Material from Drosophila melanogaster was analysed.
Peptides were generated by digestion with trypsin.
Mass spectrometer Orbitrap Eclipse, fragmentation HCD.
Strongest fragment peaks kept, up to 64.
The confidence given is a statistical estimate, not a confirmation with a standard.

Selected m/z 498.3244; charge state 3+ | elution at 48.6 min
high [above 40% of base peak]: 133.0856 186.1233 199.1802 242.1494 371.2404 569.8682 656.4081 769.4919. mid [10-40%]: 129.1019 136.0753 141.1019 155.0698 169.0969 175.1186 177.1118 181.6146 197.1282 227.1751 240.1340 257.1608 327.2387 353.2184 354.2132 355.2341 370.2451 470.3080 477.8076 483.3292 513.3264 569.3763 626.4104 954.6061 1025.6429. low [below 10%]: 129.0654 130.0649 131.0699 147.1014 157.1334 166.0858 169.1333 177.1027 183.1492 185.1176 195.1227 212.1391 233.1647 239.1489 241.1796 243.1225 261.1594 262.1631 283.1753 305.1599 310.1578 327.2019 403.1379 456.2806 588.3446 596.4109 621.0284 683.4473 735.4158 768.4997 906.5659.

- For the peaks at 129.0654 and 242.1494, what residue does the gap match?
  The interval measures 113.0840 and matches leucine or isoleucine (L/I), residue mass 113.0841.

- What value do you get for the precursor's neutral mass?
  The m/z less the proton mass (1.00728), all multiplied by 3, is 1491.951 Da.

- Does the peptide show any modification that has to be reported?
  Yes, the peptide is modified: carbamidomethylation on K7.

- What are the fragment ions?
  y1 +R (175.1186) | y3 +PV (371.2404) | y3^2 (186.1233) | y4 +V (470.3080) | y5 +V (569.3763) | y6 +S (656.4081) | y7 +L (769.4919) | y8 +K[+57.0215] (954.6061) | y8^2 (477.8076) | y9 +A (1025.6429) | y9^2 (513.3264) | y10^2 +L (569.8682) | y11^2 +I (626.4104) | b2 +GA (129.0654) | b3 +I (242.1494) | b4 +I (355.2341) | y2-NH3 (257.1608) | y3-NH3 (354.2132) | a4 (327.2387) | internal-VP-CO (169.1333) | internal-VP (197.1282) | internal-II-CO (199.1802) | internal-II (227.1751) | internal-LAK[+57.0215] (370.2451) | internal-ILAK[+57.0215] (483.3292)

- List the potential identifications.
  GAIILAK[+57.0215]LSVVPVR
Posterior probability: 0.90